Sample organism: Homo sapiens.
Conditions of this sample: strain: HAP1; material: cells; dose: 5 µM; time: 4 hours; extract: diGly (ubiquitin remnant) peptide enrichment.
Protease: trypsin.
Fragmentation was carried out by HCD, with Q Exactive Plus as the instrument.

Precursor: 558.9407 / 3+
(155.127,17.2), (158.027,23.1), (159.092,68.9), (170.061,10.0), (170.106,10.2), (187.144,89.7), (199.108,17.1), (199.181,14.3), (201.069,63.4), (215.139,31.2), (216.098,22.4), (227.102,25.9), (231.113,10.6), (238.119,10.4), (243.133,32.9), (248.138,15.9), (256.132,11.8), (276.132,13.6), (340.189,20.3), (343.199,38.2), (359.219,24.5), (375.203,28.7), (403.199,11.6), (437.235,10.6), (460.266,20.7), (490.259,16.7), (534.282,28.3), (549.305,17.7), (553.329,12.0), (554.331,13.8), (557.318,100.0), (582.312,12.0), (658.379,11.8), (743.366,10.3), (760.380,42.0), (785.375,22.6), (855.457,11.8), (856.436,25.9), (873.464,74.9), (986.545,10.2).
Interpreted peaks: y1 +K[+8.0142] 155.13, y3 +GF 359.22, y4 +T 460.27, y5 +P 557.32, y6 +C[+125.0477] 785.38, b2 +TI 215.14, b3 +Q 343.20, a2 187.14, int PT 199.11, int PTG-H2O 238.12, int QF-CO 248.14, int PTG 256.13, int QF 276.13, int QFV 375.20, int PTGF 403.20, imm W 159.09
Proposed sequence: TIQFVDWC[+125.0477]PTGFK[+8.0142]
Confidence in the match: 90%